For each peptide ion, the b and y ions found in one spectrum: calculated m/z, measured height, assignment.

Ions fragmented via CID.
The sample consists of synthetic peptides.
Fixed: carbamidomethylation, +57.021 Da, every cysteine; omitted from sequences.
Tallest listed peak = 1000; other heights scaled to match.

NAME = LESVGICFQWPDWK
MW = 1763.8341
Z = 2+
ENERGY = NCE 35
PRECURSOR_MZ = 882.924
330.1660; I=30 b3
333.1921; I=270 y2
429.2344; I=20 b4
448.2191; I=40 y3
486.2558; I=30 b5
545.2719; I=1000 y4
583.7581; I=20 y8²⁺
599.3399; I=70 b6
640.3000; I=20 y9²⁺
668.8108; I=40 y10²⁺
718.3450; I=170 y11²⁺
731.3511; I=510 y5
759.3705; I=50 b7
761.8610; I=440 y12²⁺
826.3823; I=20 y13²⁺
859.4097; I=180 y6
906.4390; I=30 b8
1006.4781; I=280 y7
1034.4976; I=180 b9
1166.5088; I=920 y8
1220.5769; I=480 b10
1279.5929; I=130 y9
1317.6296; I=20 b11
1336.6143; I=590 y10
1432.6566; I=160 b12
1435.6827; I=60 y11
1522.7147; I=50 y12
1618.7358; I=100 b13

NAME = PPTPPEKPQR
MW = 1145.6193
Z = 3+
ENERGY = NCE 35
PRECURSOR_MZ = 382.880
175.1190; I=70 y1
195.1128; I=50 b2
200.6188; I=230 y3²⁺
264.6663; I=70 y4²⁺
296.1605; I=50 b3
303.1775; I=70 y2
329.1876; I=20 y5²⁺
374.2054; I=90 b7²⁺
377.7140; I=80 y6²⁺
393.2133; I=40 b4
400.2303; I=1000 y3
426.2403; I=940 y7²⁺
476.7642; I=270 y8²⁺
486.7611; I=50 b9²⁺
490.2660; I=30 b5
525.2905; I=840 y9²⁺
528.3253; I=80 y4
619.3086; I=470 b6
657.3679; I=20 y5
747.4036; I=60 b7
754.4206; I=50 y6
851.4734; I=50 y7

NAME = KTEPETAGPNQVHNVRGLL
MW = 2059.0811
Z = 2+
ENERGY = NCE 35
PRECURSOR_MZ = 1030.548
359.1925; I=30 b3
456.2453; I=20 b4
458.3085; I=110 y4
557.3770; I=120 y5
585.2878; I=50 b5
623.8544; I=30 y11²⁺
652.3651; I=50 y12²⁺
671.4199; I=290 y6
686.3356; I=30 b6
687.8837; I=50 y13²⁺
695.3415; I=30 b13²⁺
738.4075; I=80 y14²⁺
752.3630; I=20 b14²⁺
757.3727; I=100 b7
801.8972; I=10 b15²⁺
802.9288; I=10 y15²⁺
808.4788; I=520 y7
814.3941; I=50 b8
851.4552; I=1000 y16²⁺
879.9478; I=190 b16²⁺
907.5472; I=390 y8
908.4584; I=90 b17²⁺
911.4469; I=20 b9
915.9765; I=130 y17²⁺
965.0005; I=490 b18²⁺
966.5003; I=470 y18²⁺
1035.6058; I=40 y9
1149.6487; I=30 y10
1153.5483; I=40 b11
1246.7015; I=320 y11
1252.6168; I=150 b12
1303.7229; I=730 y12
1374.7600; I=260 y13
1389.6757; I=170 b13
1475.8077; I=250 y14
1503.7186; I=60 b14
1602.7871; I=80 b15
1604.8503; I=40 y15
1701.9031; I=280 y16
1830.9457; I=20 y17

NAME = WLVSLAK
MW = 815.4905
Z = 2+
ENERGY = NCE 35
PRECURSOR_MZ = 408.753
300.1707; I=428 b2
399.2391; I=143 b3
418.2660; I=122 y4
486.2711; I=20 b4
517.3344; I=1000 y5
630.4185; I=122 y6

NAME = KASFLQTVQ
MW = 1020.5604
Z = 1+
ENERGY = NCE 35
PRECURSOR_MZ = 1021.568
547.3239; I=80 b5
588.3351; I=10 y5
675.3824; I=150 b6
776.4301; I=150 b7
822.4356; I=20 y7
875.4985; I=1000 b8
893.4727; I=30 y8

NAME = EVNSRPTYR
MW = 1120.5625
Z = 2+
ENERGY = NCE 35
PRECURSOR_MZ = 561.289
175.1190; I=184 y1
338.1823; I=79 y2
390.2116; I=211 y6²⁺
430.1932; I=53 b4
439.2299; I=132 y3
447.2330; I=79 y7²⁺
474.2327; I=26 b8²⁺
496.7672; I=1000 y8²⁺
536.2827; I=895 y4
586.2944; I=184 b5
784.3948; I=26 b7
947.4581; I=211 b8

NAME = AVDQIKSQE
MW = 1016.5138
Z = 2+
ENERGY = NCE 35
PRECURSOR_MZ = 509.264
148.0604; I=113 y1
171.1128; I=132 b2
276.1190; I=76 y2
286.1397; I=113 b3
302.6687; I=19 y5²⁺
363.1510; I=132 y3
371.7083; I=113 b7²⁺
414.1983; I=132 b4
424.2114; I=264 y7²⁺
435.7376; I=717 b8²⁺
473.7456; I=76 y8²⁺
491.2460; I=679 y4
527.2824; I=283 b5
604.3301; I=264 y5
655.3774; I=76 b6
732.3887; I=132 y6
742.4094; I=547 b7
847.4156; I=585 y7
870.4680; I=1000 b8